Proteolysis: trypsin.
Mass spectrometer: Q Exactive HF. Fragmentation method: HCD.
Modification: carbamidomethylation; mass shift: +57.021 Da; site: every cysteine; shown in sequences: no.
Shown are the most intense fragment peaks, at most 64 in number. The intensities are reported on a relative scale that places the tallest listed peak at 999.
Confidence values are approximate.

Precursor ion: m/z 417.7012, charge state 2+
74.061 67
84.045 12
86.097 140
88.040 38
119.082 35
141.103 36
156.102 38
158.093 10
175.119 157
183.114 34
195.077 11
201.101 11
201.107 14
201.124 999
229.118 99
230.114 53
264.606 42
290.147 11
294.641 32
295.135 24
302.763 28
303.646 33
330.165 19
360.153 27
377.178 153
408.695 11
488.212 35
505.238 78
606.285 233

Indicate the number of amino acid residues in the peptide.
7 residues.

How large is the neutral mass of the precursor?
833.388 Da; that is (m/z − 1.00728) times 2.

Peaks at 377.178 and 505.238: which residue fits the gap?
Between the peaks lies a gap of 128.060, matching glutamine (Q), for which the residue mass is 128.059.

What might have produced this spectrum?
DITQSDR, probability 99%

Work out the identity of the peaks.
201.124 [a2] | 606.285 [y5] | 175.119 [y1] | 377.178 [y3] | 86.097 [immonium L/I] | 229.118 [b2] | 505.238 [y4] | 74.061 [immonium T] | 230.114 [internal-TQ] | 88.040 [a1] | 488.212 [y4-NH3] | 303.646 [y5 2+] | 294.641 [y5-H2O 2+] | 360.153 [y3-NH3] | 295.135 [y5-NH3 2+] | 330.165 [b3] | 84.045 [immonium Q-NH3] | 408.695 [prec-H2O 2+] | 290.147 [y2] | 158.093 [y1-NH3]

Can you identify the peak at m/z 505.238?
The identity of the m/z 505.238 peak is y4: the last 4 residues (QSDR), charge 1+.